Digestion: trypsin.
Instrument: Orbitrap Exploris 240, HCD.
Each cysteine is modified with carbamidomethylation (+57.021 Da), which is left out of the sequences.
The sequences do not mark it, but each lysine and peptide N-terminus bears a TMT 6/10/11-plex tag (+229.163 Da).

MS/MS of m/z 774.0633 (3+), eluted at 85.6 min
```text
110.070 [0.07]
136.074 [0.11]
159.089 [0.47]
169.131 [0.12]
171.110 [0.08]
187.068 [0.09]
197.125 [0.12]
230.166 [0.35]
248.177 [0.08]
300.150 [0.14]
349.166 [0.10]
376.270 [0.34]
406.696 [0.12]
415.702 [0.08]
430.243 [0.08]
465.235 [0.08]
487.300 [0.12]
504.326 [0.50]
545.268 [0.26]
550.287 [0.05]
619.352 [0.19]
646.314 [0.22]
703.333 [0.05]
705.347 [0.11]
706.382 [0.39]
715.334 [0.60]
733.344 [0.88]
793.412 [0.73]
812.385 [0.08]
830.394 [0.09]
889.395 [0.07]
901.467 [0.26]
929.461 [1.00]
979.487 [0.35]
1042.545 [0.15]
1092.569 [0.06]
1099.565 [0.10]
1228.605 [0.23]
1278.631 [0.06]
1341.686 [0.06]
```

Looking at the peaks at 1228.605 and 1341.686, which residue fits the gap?
A difference of 113.081 is observed; it matches leucine or isoleucine (L/I), residue mass 113.084.

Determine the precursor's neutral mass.
(m/z − 1.00728) × 3 = 2319.168 Da.

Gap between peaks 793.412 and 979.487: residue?
Delta = 186.075; match: tryptophan (W) (residue mass 186.079).

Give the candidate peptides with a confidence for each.
AEDTSPVIGELWSSDQK
Probability correct: 99%

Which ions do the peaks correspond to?
376.270 -> y1 +K, 504.326 -> y2 +Q, 619.352 -> y3 +D, 706.382 -> y4 +S, 793.412 -> y5 +S, 979.487 -> y6 +W, 1092.569 -> y7 +L, 1278.631 -> y9 +GE, 430.243 -> b2 +AE, 545.268 -> b3 +D, 646.314 -> b4 +T, 733.344 -> b5 +S, 830.394 -> b6 +P, 929.461 -> b7 +V, 1042.545 -> b8 +I, 1099.565 -> b9 +G, 1228.605 -> b10 +E, 1341.686 -> b11 +L, 487.300 -> y2-NH3, 715.334 -> b5-H2O, 812.385 -> b6-H2O, 705.347 -> a5, 901.467 -> a7, 169.131 -> int PV-CO, 171.110 -> int IG, 187.068 -> int GE, 197.125 -> int PV, 300.150 -> int IGE, 159.089 -> imm. W, 230.166 -> tag ion

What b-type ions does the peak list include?
b2, b3, b4, b5, b6, b7, b8, b9, b10 and b11.